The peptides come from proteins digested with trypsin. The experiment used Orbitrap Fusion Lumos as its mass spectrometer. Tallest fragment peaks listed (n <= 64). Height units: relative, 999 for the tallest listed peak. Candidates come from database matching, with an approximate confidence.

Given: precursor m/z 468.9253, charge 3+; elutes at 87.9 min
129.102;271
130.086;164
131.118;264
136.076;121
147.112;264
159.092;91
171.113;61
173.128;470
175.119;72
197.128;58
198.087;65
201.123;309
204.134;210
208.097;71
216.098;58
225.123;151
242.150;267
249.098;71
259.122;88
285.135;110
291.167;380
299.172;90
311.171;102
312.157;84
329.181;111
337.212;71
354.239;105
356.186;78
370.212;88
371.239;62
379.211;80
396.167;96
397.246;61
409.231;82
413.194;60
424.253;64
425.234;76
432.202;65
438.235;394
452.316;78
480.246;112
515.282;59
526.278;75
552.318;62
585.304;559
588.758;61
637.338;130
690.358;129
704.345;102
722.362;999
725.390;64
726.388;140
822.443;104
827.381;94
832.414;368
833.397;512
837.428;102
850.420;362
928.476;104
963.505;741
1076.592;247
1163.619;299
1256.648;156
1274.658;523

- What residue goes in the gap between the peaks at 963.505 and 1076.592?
  Gap: 113.087 | Match: leucine or isoleucine (L/I) | Residue mass: 113.084

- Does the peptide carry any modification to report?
  None to report.

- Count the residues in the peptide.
  It has 12 residues.

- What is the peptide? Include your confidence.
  {"IQSLLQHFFSGK": "99%"}

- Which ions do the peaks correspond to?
  y1-H2O+	129.102
y1-NH3+	130.086
y1+	147.112
SL-CO internal	173.128
QS-H2O internal	198.087
SL internal	201.123
y2+	204.134
QS internal	216.098
b2-NH3+	225.123
b2+	242.150
HF internal	285.135
y3+	291.167
b3-H2O+	311.171
b3-NH3+	312.157
b3+	329.181
LQH internal	379.211
QHF internal	413.194
b4-H2O+	424.253
HFF internal	432.202
y4+	438.235
LQHF internal	526.278
y5+	585.304
y11-H2O++	637.338
y6-H2O+	704.345
y6+	722.362
y7-H2O+	832.414
y7-NH3+	833.397
y7+	850.420
y8+	963.505
y9+	1076.592
y10+	1163.619
y11-NH3+	1274.658

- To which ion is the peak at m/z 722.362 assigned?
  For m/z 722.362, the assignment is y6+: the last 6 residues (HFFSGK), charge 1+.

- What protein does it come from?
  Heat shock protein 70 (g.25014, A0A1B6H3R6, Cuerna arida), residues 105 to 116.

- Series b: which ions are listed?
  b2 and b3.

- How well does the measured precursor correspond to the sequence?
  Computed m/z 468.9260, giving -1.5 ppm error.